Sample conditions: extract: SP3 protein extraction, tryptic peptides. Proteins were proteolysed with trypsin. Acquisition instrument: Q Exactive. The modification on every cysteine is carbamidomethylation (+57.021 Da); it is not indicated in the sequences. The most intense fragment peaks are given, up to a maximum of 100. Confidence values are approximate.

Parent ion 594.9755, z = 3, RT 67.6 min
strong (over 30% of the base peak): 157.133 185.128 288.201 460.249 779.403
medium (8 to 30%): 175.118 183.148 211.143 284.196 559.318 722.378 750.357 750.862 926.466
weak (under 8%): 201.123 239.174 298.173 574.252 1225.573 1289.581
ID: ALVPLSEM(+15.99)FGYVGDLR
Match confidence: very strong, 99%
Bonds covered: 10 of 15
What each peak is: 157.133: a2; 175.118: y1; 183.148: int. PL-CO; 185.128: b2; 201.123: int. LS; 211.143: int. PL; 284.196: b3; 288.201: y2; 298.173: int. PLS; 460.249: y4; 559.318: y5; 574.252: int. PLSEM(+15.99); 722.378: y6; 750.357: y13^2+; 750.862: y13^2+ 13C; 779.403: y7; 926.466: y8; 1225.573: y11-CH4SO; 1289.581: y11